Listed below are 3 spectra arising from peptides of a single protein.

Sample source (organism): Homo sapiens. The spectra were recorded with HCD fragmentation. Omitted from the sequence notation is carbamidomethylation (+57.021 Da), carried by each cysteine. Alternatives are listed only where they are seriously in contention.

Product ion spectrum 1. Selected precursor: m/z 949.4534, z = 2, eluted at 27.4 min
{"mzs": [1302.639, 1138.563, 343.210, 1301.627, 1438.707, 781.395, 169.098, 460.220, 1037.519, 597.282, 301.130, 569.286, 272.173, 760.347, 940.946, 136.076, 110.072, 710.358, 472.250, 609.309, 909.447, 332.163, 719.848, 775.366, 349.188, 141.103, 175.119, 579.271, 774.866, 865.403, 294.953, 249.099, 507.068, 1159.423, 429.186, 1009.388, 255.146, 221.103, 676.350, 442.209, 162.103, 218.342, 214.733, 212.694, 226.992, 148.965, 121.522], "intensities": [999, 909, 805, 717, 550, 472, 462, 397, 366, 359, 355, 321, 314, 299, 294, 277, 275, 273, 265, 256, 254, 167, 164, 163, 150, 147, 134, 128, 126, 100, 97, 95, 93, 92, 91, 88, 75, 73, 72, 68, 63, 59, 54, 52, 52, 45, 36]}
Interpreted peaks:
1302.639	y11 isotope
1138.563	y10
343.210	y3
1301.627	y11
1438.707	y12
781.395	y7
169.098	b2
460.220	b4
1037.519	y9
597.282	b5
301.130	HY internal
569.286	a5
272.173	y2
760.347	b6
940.946	parent-NH3 2+
136.076	Y immonium
110.072	H immonium
710.358	y6
472.250	y4
609.309	y5
909.447	y8
332.163	b3
719.848	y12 2+
775.366	y13-NH3 2+
141.103	a2
175.119	y1
579.271	b5-H2O
774.866	y13-H2O 2+
865.403	y14 2+
429.186	YQH internal
255.146	y2-NH3
442.209	b4-H2O
Call: PAYQHYTQQATHEAPR
P(correct): 99%

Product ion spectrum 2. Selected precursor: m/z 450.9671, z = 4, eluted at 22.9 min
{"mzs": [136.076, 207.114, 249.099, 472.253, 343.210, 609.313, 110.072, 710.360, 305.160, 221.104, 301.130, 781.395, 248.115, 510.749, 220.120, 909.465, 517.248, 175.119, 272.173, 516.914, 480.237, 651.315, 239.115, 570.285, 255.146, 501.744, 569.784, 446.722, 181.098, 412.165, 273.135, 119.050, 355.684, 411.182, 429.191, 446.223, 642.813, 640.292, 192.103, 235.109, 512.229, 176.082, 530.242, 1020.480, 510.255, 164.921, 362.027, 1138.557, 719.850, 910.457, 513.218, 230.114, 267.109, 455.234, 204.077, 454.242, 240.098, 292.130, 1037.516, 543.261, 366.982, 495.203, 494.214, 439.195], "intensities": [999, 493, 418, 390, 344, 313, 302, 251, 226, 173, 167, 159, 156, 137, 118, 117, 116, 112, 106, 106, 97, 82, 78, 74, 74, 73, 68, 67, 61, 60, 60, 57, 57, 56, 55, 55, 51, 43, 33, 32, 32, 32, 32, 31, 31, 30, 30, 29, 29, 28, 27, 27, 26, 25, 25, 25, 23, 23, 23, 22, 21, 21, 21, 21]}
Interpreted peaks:
136.076	Y immonium
207.114	a2
249.099	HE-H2O internal
472.253	y4
343.210	y3
609.313	y5
110.072	H immonium
710.360	y6
305.160	y5 2+
221.104	TH-H2O internal
301.130	HY internal
781.395	y7
510.749	y9-NH3 2+
909.465	y8
175.119	y1
272.173	y2
480.237	y12 3+
651.315	y11 2+
239.115	TH internal
570.285	y10 2+ isotope
255.146	y2-NH3
569.784	y10 2+
446.722	y8-NH3 2+
273.135	HY-CO internal
355.684	y6 2+
429.191	YQH internal
446.223	y8-H2O 2+
235.109	b2
530.242	QHYT internal
1020.480	y9-NH3
510.255	y9-H2O 2+
1138.557	y10
719.850	y12 2+
230.114	TQ internal
267.109	HE internal
455.234	y8 2+
454.242	y4-H2O
292.130	YQ internal
1037.516	y9
439.195	ATHE internal
Call: AYQHYTQQATHEAPR
P(correct): 99%

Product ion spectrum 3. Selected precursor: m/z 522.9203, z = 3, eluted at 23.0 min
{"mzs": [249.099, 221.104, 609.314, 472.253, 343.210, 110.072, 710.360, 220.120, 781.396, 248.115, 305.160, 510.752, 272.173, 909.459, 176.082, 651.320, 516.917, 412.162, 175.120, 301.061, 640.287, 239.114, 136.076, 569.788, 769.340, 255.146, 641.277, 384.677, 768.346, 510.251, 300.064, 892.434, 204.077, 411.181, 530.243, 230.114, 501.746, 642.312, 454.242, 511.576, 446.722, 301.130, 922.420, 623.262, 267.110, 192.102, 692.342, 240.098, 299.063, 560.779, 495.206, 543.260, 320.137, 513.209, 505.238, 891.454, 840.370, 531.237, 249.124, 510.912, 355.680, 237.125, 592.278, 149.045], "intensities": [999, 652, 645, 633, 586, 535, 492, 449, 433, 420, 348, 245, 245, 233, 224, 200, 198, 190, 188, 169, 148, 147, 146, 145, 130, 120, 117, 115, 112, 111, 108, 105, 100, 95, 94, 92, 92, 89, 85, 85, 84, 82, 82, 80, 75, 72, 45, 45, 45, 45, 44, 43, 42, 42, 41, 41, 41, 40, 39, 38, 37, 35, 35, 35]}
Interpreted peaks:
249.099	b2-NH3
221.104	TH-H2O internal
609.314	y5
472.253	y4
343.210	y3
110.072	H immonium
710.360	y6
781.396	y7
248.115	b2-H2O
305.160	y5 2+
510.752	y9-NH3 2+
272.173	y2
909.459	y8
651.320	y11 2+
516.917	parent-H2O 3+
412.162	b3-NH3
175.120	y1
640.287	b5-H2O
239.114	TH internal
136.076	Y immonium
569.788	y10 2+
255.146	y2-NH3
641.277	b5-NH3
384.677	b6-H2O 2+
768.346	b6-H2O
892.434	y8-NH3
411.181	b3-H2O
530.243	b4
230.114	TQ internal
642.312	y11-H2O 2+
454.242	y4-H2O
446.722	y8-NH3 2+
301.130	HY internal
267.110	HE internal
560.779	y10-H2O 2+
513.209	b4-NH3
891.454	y8-H2O
840.370	b7-NH3
355.680	y6 2+
Call: QHYTQQATHEAPR
P(correct): 99%

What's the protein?
Transmembrane protein 184A (TMEM184A, Q6ZMB5).

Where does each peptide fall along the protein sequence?
PAYQHYTQQATHEAPR (369-384), AYQHYTQQATHEAPR (370-384), QHYTQQATHEAPR (372-384).

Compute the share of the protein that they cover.
16 of 413 residues, which is 4%.